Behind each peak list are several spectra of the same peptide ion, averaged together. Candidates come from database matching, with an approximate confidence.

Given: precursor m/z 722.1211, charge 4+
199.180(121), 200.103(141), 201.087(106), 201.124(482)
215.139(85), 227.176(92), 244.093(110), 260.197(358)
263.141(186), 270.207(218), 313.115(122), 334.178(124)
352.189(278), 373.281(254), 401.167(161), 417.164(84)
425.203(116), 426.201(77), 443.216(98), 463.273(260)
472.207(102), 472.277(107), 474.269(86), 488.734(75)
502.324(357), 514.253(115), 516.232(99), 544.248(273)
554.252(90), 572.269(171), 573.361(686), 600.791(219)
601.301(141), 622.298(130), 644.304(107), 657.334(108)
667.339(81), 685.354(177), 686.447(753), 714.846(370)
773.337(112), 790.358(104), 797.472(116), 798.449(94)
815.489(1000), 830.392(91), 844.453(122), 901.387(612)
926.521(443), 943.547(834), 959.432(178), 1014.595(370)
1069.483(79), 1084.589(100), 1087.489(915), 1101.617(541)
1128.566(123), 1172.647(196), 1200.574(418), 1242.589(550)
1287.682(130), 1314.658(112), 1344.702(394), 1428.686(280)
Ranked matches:
1) SVN[+0.9840]DVKADEQILDIGDASAQELAEILK 0.99
Mods: deamidation on N3 | Elemental formula: C123H205N31O48 | Monoisotopic mass: 2884.4553 Da | Matched intensity: 68% | Backbone bonds with an ion: 19 of 26 | Protein's organism: Escherichia coli | Order taken from the database: S1-D4, K6-D8, S18-A19, L26-K27
Peak assignments:
internal IL-CO	199.180
internal AQ	200.103
internal AE	201.087
internal IL	227.176
internal GDA	244.093
y2	260.197
y3	373.281
internal DIGD	401.167
b4	417.164
internal ELAE	443.216
y8-H2O++	463.273
y8++	472.277
y4	502.324
b5	516.232
b10++	544.248
y5	573.361
b11++	600.791
b11++ isotope	601.301
b12++	657.334
y6	686.447
b13++	714.846
y7-H2O	797.472
y7	815.489
b8	830.392
y8-NH3	926.521
y8	943.547
b9	959.432
b10-H2O	1069.483
y10-NH3	1084.589
b10	1087.489
y10	1101.617
y11	1172.647
b11	1200.574
y12	1287.682
y13	1344.702
b13	1428.686

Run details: Sample from Escherichia coli. Fragmentation | HCD.